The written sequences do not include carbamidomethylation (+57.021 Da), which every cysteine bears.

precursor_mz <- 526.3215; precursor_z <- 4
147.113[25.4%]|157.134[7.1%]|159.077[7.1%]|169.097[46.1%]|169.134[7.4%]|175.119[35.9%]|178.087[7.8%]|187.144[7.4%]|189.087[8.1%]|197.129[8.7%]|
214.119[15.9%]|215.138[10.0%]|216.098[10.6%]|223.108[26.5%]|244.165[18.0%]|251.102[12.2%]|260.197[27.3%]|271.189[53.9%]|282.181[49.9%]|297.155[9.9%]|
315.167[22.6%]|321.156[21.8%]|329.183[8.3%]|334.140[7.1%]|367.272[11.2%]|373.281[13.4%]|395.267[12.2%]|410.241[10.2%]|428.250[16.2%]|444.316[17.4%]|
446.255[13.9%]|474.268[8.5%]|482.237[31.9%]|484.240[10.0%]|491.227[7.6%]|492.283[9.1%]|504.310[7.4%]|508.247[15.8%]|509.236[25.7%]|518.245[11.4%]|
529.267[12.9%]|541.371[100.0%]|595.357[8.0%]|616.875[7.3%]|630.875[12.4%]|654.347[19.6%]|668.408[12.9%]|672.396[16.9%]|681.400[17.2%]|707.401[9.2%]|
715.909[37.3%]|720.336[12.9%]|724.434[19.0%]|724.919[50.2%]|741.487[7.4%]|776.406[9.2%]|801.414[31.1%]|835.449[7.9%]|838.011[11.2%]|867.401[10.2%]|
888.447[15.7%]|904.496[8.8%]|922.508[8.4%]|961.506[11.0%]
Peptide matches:
1. VNTLVKPRPPSATSIPAILK | 99%
PTMs: none
Chemical formula: C96H168N26O26
Calculated monoisotopic mass: 2101.2623 Da
Explained intensity: 59%
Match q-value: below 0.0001
Source protein: Pre-mRNA-processing factor 19 (NEMVEDRAFT_v1g199033, A7RLW2)
Residues: 57-76
Species: Nematostella vectensis
Precursor neutral mass: 2101.257 Da
Residues whose order the peaks leave open: V5-K6, P7-S11
Fragment ions: {"y5": 541.371, "y5(2+)": 271.189, "b14(2+)": 724.919, "int. IPA": 282.181, "int. PA": 169.097, "b14-H2O(2+)": 715.909, "y2": 260.197, "y1": 147.113, "b3": 315.167, "y14(2+)": 724.434, "y4": 444.316, "b13(2+)": 681.400, "b13-H2O(2+)": 672.396, "b4": 428.250, "b2": 214.119, "y3": 373.281, "y19(3+)": 668.408, "b12(2+)": 630.875, "int. IPAI": 395.267, "y16(2+)": 838.011, "int. NT": 216.098, "b4-H2O": 410.241, "int. TL": 215.138, "b3-H2O": 297.155, "int. TL-H2O": 197.129, "int. NTL": 329.183, "int. TS": 189.087, "b11(2+)": 595.357, "y3(2+)": 187.144, "y7": 741.487, "int. SA": 159.077}

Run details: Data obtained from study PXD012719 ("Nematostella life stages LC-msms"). The sample under study is from Nematostella vectensis. Proteins were subjected to digestion with trypsin. Data were collected with HCD fragmentation on Q Exactive.